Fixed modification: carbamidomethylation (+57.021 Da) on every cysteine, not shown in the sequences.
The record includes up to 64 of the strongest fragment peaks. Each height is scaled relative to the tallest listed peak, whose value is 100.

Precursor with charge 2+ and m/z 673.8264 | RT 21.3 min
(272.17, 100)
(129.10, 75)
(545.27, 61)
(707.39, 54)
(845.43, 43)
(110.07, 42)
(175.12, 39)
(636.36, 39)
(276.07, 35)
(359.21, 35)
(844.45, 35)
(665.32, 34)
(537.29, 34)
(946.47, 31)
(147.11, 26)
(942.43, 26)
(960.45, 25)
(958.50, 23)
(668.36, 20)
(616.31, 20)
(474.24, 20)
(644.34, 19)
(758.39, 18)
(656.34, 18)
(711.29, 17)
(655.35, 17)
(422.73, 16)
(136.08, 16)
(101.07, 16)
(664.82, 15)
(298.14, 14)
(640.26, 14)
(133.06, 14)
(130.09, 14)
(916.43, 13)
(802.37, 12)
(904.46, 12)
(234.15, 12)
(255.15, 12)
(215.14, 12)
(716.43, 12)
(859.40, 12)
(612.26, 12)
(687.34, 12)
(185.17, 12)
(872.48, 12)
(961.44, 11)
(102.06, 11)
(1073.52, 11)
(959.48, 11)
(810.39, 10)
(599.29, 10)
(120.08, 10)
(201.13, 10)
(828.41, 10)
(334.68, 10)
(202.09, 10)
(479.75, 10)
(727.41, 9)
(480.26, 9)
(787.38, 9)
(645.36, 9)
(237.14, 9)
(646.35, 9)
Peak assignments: y1 = 175.12, y4 = 480.26, y5 = 537.29, y6 = 636.36, y7 = 707.39, y8 = 844.45, y8(2+) = 422.73, y9 = 958.50, y9(2+) = 479.75, y11(2+) = 616.31, b2 = 276.07, b5 = 640.26, b6 = 711.29, a5 = 612.26, precursor-18(2+) = 664.82, precursor-17(2+) = 665.32, Imm-H = 110.07, Imm-F = 120.08
Likeliest peptide: DCLNHAVGFASR 0.99
Mods: only the fixed ones
Formula: C56H87N19O18S
Theoretical neutral mass: 1345.6197 Da
Share of listed intensity explained: 34%
Protein: Exportin-T (XPOT, O43592)
Residues: 649-660
Organism: Homo sapiens
Residues the ladder does not order: F9-S11

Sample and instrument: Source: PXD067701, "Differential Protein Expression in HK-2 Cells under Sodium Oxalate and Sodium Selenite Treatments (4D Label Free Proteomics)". In terms of species, the sample is from Homo sapiens. Sample conditions: strain: HK-2; material: cells. Protease for the digest: trypsin. The instrument was Q Exactive, and the fragmentation method was HCD.